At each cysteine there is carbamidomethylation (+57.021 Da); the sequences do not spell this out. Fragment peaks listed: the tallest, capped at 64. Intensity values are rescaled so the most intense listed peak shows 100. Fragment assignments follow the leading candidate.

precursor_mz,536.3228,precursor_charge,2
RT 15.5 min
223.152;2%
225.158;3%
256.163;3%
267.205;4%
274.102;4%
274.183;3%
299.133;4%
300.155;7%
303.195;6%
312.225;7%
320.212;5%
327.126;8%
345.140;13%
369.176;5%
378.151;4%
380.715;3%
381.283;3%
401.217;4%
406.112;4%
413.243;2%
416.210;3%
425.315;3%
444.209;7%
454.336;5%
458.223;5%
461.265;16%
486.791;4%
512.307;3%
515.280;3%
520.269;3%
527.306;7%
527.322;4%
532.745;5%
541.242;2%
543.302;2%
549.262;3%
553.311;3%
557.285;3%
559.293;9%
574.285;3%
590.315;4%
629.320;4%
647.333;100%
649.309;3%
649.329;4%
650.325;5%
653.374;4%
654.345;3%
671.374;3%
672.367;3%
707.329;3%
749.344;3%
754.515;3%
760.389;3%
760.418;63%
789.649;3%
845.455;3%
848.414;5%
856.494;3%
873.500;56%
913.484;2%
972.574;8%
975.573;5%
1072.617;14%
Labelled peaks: 461.265 y5, 590.315 y6 +E, 647.333 y7 +G, 760.418 y8 +L, 380.715 y8++, 873.500 y9 +L, 972.574 y10 +V, 486.791 y10++, 312.225 b3 +VVL, 425.315 b4 +L, 629.320 y7-H2O, 856.494 y9-NH3, 527.322 precursor-H2O++, 274.102 internal GES, 300.155 internal LGE, 345.140 internal GESA
First choice: VVLLGESAVGK, probability 99%
Elemental formula: C48H86N12O15; Theoretical neutral mass: 1070.6336 Da; Mass error: -2.3 ppm

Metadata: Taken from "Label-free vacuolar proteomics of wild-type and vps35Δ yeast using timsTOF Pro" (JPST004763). The sample was sourced from Saccharomyces cerevisiae. Recorded for this sample: strain: BY4741; material: isolated vacuoles; genotype: vps35 deletion; time: stationary phase. Protease for the digest: trypsin. Instrument | timsTOF Pro.